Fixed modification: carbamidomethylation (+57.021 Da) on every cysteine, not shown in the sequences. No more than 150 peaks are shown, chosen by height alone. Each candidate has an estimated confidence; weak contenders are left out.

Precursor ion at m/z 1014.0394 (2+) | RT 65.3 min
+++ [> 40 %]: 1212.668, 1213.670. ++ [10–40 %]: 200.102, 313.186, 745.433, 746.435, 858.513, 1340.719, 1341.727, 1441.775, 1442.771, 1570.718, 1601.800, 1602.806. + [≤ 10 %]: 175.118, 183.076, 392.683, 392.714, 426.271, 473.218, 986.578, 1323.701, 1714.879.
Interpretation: AQLLCTQPEQLPFNVIR
Match confidence: confident
PTMs: only the fixed ones
Chemical formula: C90H147N25O26S
Monoisotopic mass: 2026.0670 Da
Explained intensity: 93%
Bond coverage: 10 of 16
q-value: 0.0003
Observed mass: 2026.064 Da
Stretches of unproven order: A1-Q2, P8-E9, P12-I16
Assignments: 175.118: y1; 183.076: b2-NH3; 200.102: b2; 313.186: b3; 426.271: b4; 745.433: y6; 746.435: y6+i; 858.513: y7; 986.578: y8; 1212.668: y10; 1213.670: y10+i; 1323.701: y11-NH3; 1340.719: y11; 1341.727: y11+i; 1441.775: y12; 1442.771: y12+i; 1601.800: y13; 1602.806: y13+i; 1714.879: y14

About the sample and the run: Source organism: Bos taurus. Sample conditions: strain: TBL20 (BL20 infected with Theileria annulata Hissar); material: extracellular vesicles from culture supernatant; treatment: Theileria annulata infection; time: 12 hours conditioning; medium: RPMI with 20% EV-depleted fetal calf serum; extract: ultracentrifugation EV pellet, tryptic digest. The proteins were cleaved with trypsin. The peptides were measured on Q Exactive.